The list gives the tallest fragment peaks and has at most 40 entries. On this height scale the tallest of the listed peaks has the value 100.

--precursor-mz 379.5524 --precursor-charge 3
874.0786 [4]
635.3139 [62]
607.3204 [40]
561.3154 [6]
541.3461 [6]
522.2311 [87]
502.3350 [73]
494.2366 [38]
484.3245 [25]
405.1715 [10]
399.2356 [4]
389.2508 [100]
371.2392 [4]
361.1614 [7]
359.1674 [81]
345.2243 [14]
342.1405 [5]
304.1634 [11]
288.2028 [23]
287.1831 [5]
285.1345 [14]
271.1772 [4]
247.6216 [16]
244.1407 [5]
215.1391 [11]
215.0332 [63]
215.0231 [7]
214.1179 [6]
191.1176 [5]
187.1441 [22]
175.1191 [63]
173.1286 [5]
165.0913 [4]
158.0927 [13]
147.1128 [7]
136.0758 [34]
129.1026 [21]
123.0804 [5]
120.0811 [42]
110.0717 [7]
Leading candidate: SRDYLLTLR (almost certain, 99%)
PTMs: none
Chemical formula: C50H85N15O15
Theoretical neutral mass: 1135.6350 Da
Matched intensity: 72%
Bond coverage: 7 of 8
Protein match: Transmembrane protein 39B (TMEM39B, Q9GZU3)
Residues: 235-243
Observed mass: 1135.635 Da
Stretches of unproven order: S1-R2
Fragment matches: Y immonium = 136.0758 | y1-17 = 158.0927 | y1 = 175.1191 | int LT-28 = 187.1441 | int LT = 215.1391 | b2 = 244.1407 | y2-17 = 271.1772 | y2 = 288.2028 | b3-17 = 342.1405 | b3 = 359.1674 | y3-18 = 371.2392 | y3 = 389.2508 | y4-18 = 484.3245 | a4 = 494.2366 | y4 = 502.3350 | b4 = 522.2311 | a5 = 607.3204 | b5 = 635.3139

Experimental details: Antibody cross-linked to CNBr-activated Sepharose 4B, pull-down from membrane or nuclear extracts; target band excised from Coomassie-stained SDS-PAGE, in-gel digested; LC-MS/MS on Q Exactive or LTQ Orbitrap Velos. Conditions of this sample: material: SDS-PAGE gel band of immunoprecipitate; treatment: immunoprecipitation with monoclonal antibody; extract: antibody pull-down, in-gel digest. Proteins were digested with trypsin. Acquired with HCD fragmentation.